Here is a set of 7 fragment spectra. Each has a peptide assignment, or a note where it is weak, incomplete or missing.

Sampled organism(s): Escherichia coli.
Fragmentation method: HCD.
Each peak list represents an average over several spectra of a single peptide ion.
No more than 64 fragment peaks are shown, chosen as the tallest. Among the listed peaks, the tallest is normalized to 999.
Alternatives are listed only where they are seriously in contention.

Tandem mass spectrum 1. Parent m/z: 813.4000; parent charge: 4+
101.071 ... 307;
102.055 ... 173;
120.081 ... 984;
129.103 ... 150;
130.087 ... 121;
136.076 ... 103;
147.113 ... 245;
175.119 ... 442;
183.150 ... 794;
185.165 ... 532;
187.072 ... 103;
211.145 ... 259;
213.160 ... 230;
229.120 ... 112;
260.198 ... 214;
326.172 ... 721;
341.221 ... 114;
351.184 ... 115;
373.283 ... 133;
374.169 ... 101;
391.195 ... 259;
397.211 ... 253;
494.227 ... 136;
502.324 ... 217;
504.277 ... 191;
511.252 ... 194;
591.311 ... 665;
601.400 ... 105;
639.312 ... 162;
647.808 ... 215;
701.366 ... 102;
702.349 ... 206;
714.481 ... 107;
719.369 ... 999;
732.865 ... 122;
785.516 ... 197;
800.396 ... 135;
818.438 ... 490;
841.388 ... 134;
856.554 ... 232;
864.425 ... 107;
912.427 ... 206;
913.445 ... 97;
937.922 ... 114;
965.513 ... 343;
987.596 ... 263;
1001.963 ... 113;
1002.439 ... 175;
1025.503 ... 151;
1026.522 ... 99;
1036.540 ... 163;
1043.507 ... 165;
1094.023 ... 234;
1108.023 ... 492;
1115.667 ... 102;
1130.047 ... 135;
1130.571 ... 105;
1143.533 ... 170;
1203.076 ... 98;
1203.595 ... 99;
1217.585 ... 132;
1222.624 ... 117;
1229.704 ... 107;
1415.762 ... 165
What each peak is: 175.119 y1 +R, 391.195 y3 +SE, 504.277 y4 +L, 591.311 y5 +S, 719.369 y6 +Q, 818.438 y7 +V, 965.513 y8 +F, 1036.540 y9 +A, 1222.624 y11 +GE, 213.160 b2 +LV, 341.221 b3 +Q, 374.169 y3-17, 701.366 y6-18, 702.349 y6-17, 351.184 y6-18(2+), 185.165 a2, 187.072 int. GE, 101.071 imm(Q), 102.055 imm(E), 120.081 imm(F), 136.076 imm(Y)
Top hit: LVQFNIQQGIDGLYVGGSTGEAFVQSLSER with a potassium ion in place of a proton (+37.956 Da); the site is not settled (confidence 0.90)

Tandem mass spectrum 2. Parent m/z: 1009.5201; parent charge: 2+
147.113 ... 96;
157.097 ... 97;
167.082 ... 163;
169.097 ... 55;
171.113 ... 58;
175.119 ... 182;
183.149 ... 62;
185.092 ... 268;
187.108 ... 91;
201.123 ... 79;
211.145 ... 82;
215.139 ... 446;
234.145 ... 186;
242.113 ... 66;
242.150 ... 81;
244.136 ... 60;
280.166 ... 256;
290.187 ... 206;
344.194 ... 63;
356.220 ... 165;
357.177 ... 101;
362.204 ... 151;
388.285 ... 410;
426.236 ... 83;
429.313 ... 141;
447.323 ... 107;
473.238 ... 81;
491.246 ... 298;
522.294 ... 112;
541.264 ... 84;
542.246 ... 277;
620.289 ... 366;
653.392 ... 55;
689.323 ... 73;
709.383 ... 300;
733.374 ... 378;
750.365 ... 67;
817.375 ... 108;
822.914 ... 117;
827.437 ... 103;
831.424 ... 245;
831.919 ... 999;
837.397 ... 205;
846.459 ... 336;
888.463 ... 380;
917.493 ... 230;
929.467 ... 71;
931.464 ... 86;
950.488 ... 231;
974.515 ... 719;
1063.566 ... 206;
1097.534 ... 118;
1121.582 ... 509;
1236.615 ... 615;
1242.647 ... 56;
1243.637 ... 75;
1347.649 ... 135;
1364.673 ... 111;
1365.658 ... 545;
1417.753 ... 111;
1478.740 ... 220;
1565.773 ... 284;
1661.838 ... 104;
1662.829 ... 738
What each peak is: 147.113 y1 +K, 234.145 y2 +S, 362.204 y3 +Q, 491.246 y4 +E, 620.289 y5 +E, 733.374 y6 +L, 846.459 y7 +L, 917.493 y8 +A, 974.515 y9 +G, 1121.582 y10 +F, 1236.615 y11 +D, 1365.658 y12 +Q(deam), 1478.740 y13 +L, 1565.773 y14 +S, 1662.829 y15 +P, 831.919 y15(2+), 888.463 y16(2+) +L, 356.220 b3 +LEL, 653.392 b6 +PSL, 344.194 y3-18, 473.238 y4-18, 1347.649 y12-18, 822.914 y15-18(2+), 522.294 b5-18, 215.139 a2, 157.097 int. PS-28, 167.082 int. PS-18, 183.149 int. LP-28, 185.092 int. PS, 201.123 int. SL, 211.145 int. LP, 242.150 int. GAL, 542.246 int. PSLQ(deam)D, 689.323 int. PSLQ(deam)DF
Top hit: LELPSLQ(deam)DFGALLEEQSK (confidence 0.99)
Elemental formula: C90H144N20O32
Residues the ladder does not order: L1-E2

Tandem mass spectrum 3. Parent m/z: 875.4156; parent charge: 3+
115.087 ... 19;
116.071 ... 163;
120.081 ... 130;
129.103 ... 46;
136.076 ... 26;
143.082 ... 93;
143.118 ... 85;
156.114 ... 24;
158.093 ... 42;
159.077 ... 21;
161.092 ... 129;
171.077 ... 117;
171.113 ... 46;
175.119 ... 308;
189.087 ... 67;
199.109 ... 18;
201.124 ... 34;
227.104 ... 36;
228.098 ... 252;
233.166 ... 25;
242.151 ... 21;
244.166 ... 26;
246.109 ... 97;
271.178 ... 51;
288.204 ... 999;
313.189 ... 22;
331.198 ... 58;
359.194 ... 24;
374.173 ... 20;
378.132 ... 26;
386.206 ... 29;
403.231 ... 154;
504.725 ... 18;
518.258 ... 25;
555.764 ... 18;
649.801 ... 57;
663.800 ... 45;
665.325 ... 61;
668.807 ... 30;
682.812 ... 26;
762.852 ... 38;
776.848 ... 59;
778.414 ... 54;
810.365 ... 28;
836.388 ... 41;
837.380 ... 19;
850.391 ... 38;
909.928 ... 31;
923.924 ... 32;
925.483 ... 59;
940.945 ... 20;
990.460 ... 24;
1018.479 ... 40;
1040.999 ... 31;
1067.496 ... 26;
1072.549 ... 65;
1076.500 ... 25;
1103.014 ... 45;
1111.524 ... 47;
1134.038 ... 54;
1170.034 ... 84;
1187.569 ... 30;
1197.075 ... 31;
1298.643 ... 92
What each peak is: 175.119 y1 +R, 288.204 y2 +I, 403.231 y3 +D, 518.258 y4 +D, 665.325 y5 +F, 778.414 y6 +L, 925.483 y7 +F, 1072.549 y8 +F, 1298.643 y10 +PE, 810.365 y13(2+) +GPE(k), 189.087 b2 +ST, 246.109 b3 +G, 359.194 b4 +I, 158.093 y1-17, 271.178 y2-17, 386.206 y3-17, 171.077 b2-18, 228.098 b3-18, 161.092 a2, 331.198 a4, 143.118 int. GI-28, 159.077 int. TG, 171.113 int. GI, 199.109 int. PE-28, 201.124 int. TV, 227.104 int. PE, 242.151 int. GIA, 374.173 int. PEF, 378.132 int. FDD, 120.081 imm(F)
Top hit: STGIADTVLFGPEPEFFLFDDIR + a potassium ion in place of a proton (+37.956 Da) (site open) (confidence 0.99)

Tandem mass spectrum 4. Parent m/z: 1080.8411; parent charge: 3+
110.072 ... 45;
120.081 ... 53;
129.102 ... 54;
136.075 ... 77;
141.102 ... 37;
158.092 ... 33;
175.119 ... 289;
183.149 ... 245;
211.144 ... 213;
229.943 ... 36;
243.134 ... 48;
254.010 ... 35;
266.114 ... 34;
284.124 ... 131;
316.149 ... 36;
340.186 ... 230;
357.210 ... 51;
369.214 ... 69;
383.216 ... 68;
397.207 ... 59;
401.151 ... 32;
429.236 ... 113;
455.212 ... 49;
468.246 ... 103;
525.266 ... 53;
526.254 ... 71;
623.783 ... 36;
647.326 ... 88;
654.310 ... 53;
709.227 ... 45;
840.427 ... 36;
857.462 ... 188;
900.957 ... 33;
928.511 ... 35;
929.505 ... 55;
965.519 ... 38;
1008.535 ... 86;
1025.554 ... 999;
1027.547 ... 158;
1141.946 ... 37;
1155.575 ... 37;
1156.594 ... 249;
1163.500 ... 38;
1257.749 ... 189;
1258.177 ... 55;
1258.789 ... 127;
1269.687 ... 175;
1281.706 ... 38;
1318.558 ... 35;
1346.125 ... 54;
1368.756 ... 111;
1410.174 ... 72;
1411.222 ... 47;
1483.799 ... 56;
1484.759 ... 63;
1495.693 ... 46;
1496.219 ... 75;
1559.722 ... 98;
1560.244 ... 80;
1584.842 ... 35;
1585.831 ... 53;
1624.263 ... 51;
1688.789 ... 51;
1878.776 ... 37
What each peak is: 175.119 y1 +R, 383.216 y3 +AH, 647.326 y5 +TY, 857.462 y7 +PI, 429.236 y7(2+), 928.511 y8 +A, 1025.554 y9 +P, 1156.594 y10 +M, 1269.687 y11 +L, 1368.756 y12 +V, 1483.799 y13 +D, 1584.842 y14 +T, 840.427 y7-17, 1008.535 y9-17, 158.092 a2, 183.149 int. PI-28, 211.144 int. PI, 316.149 int. TDV, 110.072 imm(H), 120.081 imm(F), 136.075 imm(Y), 1585.831 y14 13C
Top hit: QGAGDQGLM(ox)FGYATNETDVLMPAPITYAHR (confidence 0.90)
Elemental formula: C141H214N38O46S2
Residues the ladder does not order: Q1-E16, P24-I25, T26-Y27, A28-H29

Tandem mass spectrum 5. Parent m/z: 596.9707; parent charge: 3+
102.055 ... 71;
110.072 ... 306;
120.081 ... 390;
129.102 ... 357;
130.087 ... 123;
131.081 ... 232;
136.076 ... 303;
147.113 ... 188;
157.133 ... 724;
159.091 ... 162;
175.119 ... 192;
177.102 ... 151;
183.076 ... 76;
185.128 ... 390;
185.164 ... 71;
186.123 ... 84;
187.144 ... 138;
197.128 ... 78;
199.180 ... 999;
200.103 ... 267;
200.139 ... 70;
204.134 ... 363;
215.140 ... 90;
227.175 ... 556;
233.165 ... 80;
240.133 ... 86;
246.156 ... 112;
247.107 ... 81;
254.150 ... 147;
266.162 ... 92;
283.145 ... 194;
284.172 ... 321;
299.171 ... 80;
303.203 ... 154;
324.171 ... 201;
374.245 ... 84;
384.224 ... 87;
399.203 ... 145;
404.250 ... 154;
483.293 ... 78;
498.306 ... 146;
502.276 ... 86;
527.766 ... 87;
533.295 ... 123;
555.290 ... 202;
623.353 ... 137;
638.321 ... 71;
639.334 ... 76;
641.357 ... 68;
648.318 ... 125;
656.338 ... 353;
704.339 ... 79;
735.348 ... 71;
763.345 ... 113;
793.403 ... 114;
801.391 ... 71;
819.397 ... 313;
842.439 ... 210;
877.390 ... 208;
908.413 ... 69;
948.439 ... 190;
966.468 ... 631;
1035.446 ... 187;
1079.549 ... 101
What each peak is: 147.113 y1 +K, 204.134 y2 +G, 303.203 y3 +V, 404.250 y4 +T, 533.295 y5 +E, 648.318 y6 +D, 763.345 y7 +S(fo), 877.390 y8 +N, 185.128 b2 +AI, 384.224 b4 +AQ, 483.293 b5 +V, 641.357 b7 +GT, 129.102 y1-18, 130.087 y1-17, 186.123 y2-18, 623.353 b7-18, 157.133 a2, 299.171 int. AQV, 102.055 imm(E)
Top hit: AIAQVGTISANS(fo)DETVGK (confidence 0.98)
Elemental formula: C74H125N21O30
Residues the ladder does not order: A1-I2, A3-Q4, G6-T7, I8-A10

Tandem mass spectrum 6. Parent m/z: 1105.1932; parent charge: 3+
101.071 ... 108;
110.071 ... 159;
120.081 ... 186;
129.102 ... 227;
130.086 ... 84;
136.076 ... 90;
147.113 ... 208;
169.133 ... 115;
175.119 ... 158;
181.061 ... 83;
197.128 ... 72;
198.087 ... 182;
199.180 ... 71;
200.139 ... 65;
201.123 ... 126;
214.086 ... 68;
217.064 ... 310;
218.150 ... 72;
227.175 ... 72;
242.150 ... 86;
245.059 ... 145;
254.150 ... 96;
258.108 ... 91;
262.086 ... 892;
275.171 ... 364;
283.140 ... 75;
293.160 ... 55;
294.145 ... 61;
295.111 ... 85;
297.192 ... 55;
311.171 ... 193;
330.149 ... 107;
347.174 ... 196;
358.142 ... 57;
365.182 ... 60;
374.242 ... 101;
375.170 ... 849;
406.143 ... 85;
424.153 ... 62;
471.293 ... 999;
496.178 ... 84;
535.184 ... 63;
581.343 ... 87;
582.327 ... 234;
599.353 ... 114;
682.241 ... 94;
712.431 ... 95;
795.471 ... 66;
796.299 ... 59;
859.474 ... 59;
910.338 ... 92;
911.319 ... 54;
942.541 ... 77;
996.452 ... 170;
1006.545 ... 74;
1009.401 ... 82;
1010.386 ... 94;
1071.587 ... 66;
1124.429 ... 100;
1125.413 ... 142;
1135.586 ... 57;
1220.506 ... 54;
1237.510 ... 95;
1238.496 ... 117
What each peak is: 147.113 y1 +K, 218.150 y2 +A, 275.171 y3 +G, 374.242 y4 +V, 471.293 y5 +P, 599.353 y6 +Q, 712.431 y7 +I, 859.474 y8 +M(ox), 1006.545 y9 +F, 1135.586 y10 +E, 197.128 b2 +VP, 129.102 y1-18, 130.086 y1-17, 200.139 y2-18, 201.123 y2-17, 582.327 y6-17, 795.471 y8-64, 942.541 y9-64, 1071.587 y10-64, 169.133 a2, 254.150 int. PVG, 358.142 int. NGGE, 375.170 int. M(ox)NI, 406.143 int. EFM(ox)-18, 424.153 int. EFM(ox), 101.071 imm(Q), 110.071 imm(H), 120.081 imm(F)
Top hit: VPMM(ox)NIINGGEHADNNVDIQEFM(ox)IQPVGAK (confidence 0.50) / VPM(ox)MNIINGGEHADNNVDIQEFM(ox)IQPVGAK (confidence 0.40)

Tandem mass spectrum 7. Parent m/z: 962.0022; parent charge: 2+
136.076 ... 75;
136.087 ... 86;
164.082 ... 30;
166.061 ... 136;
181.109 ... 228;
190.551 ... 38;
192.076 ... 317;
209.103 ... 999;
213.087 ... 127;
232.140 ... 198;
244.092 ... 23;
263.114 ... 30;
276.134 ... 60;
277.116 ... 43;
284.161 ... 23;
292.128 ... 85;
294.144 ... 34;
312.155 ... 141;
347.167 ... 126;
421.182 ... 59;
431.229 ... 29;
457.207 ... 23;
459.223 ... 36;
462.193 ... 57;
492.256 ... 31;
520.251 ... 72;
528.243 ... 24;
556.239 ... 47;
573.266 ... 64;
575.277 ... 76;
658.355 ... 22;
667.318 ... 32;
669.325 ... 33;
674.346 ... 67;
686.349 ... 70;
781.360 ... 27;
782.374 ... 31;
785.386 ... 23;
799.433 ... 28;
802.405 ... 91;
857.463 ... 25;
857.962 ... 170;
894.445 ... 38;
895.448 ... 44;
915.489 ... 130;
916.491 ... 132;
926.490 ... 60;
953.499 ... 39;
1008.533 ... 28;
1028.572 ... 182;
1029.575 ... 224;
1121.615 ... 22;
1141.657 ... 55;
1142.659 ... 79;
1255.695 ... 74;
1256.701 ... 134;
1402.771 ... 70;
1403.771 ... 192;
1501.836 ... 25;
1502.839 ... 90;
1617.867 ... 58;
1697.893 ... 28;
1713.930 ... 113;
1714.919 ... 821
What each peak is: 232.140 y2 +GR, 347.167 y3 +D, 462.193 y4 +D, 575.277 y5 +L, 674.346 y6 +V, 802.405 y7 +Q, 915.489 y8 +L, 1028.572 y9 +L, 1141.657 y10 +I, 1256.701 y11 +N(deam), 1403.771 y12 +F, 1502.839 y13 +V, 1617.867 y14 +D, 1714.919 y15 +P, 857.962 y15(2+), 926.490 y16(2+) +H, 209.103 b2 +AH, 421.182 b4 +PD, 520.251 b5 +V, 667.318 b6 +F, 895.448 b8 +N(deam)I, 1008.533 b9 +L, 1121.615 b10 +L, 785.386 y7-17, 1697.893 y15-17, 181.109 a2, 492.256 a5, 953.499 p-17(2+), 213.087 int. PD, 312.155 int. PDV, 459.223 int. PDVF, 916.491 y8 13C, 1029.575 y9 13C
Top hit: AHPDVFN(deam)ILLQVLDDGR (confidence 0.99)
Elemental formula: C86H135N23O27
Residues the ladder does not order: G16-R17